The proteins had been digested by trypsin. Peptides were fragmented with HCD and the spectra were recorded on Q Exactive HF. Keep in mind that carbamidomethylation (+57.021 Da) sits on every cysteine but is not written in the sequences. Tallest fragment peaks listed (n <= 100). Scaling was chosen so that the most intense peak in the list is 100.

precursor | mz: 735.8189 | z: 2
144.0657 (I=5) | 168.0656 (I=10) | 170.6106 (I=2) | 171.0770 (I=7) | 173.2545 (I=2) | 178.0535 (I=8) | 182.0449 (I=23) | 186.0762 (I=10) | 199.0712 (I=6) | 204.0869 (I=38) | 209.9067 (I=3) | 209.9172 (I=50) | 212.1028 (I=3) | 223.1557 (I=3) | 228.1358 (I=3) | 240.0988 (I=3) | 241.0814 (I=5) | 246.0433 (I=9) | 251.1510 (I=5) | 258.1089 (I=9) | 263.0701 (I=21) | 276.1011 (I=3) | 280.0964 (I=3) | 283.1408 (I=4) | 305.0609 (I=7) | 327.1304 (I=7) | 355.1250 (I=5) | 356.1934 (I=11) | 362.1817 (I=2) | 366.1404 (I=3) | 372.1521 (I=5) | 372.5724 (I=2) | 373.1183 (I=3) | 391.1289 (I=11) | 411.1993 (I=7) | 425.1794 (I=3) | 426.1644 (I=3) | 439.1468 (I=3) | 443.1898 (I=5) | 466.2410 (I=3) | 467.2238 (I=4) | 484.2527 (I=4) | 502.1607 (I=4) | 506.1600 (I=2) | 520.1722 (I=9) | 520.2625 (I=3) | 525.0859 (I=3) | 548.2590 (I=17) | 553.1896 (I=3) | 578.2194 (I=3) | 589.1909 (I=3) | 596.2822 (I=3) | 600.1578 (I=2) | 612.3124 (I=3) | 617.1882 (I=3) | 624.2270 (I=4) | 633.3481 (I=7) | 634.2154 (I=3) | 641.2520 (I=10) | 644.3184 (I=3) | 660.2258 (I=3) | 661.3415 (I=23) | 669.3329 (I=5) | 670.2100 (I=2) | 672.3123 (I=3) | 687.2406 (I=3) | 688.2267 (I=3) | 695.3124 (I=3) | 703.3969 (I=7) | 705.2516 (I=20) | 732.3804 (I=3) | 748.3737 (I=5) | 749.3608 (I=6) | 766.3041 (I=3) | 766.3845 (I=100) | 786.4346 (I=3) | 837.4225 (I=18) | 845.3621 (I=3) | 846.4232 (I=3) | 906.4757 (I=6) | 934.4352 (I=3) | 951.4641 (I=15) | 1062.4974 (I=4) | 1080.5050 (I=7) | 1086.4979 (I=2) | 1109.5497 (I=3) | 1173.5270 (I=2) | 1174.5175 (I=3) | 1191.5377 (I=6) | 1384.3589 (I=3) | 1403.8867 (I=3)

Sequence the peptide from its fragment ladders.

Given a precursor m/z of 735.8189 and a charge of 2+, the neutral mass equals 1469.623 Da.

y series, reading in from the C-terminus, initial value water plus a proton (19.018):
y? 356.1934: +337.1756 = residues left unassigned
y? 484.2527: +128.0593 = Q
y? 612.3124: +128.0597 = Q
y? 669.3329: +57.0205 = G
y? 766.3845: +97.0516 = P
y? 837.4225: +71.0380 = A
y? 951.4641: +114.0416 = N
y? 1080.5050: +129.0409 = E
How far from the last y ion to MH+? 390.13 = residues left unassigned

b series, N-terminal end first, starting from the mass of a proton (1.007):
b2 263.0701: +262.0628 = a mass that would fit D + M(+15.99), or M + M
b3 391.1289: +128.0588 = Q
b4 520.1722: +129.0433 = E
b5 634.2154: +114.0432 = N
b6 705.2516: +71.0362 = A

These singly charged ions give only part of the sequence: {262.0628}QENAPGQQ{337.1756}.

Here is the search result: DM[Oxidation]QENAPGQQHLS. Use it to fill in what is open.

262.0628 Da is DM[Oxidation], whose residues add up to 262.062.
337.1756 Da is HLS, whose residues add up to 337.175.
Its calculated mass is 1469.621 Da, and the precursor gives 1469.623.

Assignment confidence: high, 99%
Peaks accounted for: 199.07 (b2-CH4SO); 223.16 (internal HL-CO); 240.10 (internal QE-H2O); 251.15 (internal HL); 258.11 (internal QE); 263.07 (b2); 276.10 (internal M[Oxidation]Q); 283.14 (internal NAP); 327.13 (b3-CH4SO); 356.19 (y3); 372.15 (internal QEN); 373.12 (b3-H2O); 391.13 (b3); 411.20 (internal PGQQ); 443.19 (internal QENA); 466.24 (y4-H2O); 467.22 (y4-NH3); 484.25 (y4); 502.16 (b4-H2O); 520.17 (b4); 548.26 (internal PGQQH); 612.31 (y5); 617.19 (b5-NH3); 634.22 (b5); 641.25 (b6-CH4SO); 661.34 (internal PGQQHL); 669.33 (y6); 687.24 (b6-H2O); 688.23 (b6-NH3); 705.25 (b6); 748.37 (y7-H2O); 749.36 (y7-NH3); 766.38 (y7); 837.42 (y8); 934.44 (y9-NH3); 951.46 (y9); 1062.50 (y10-H2O); 1080.51 (y10); 1191.54 (y11-NH3)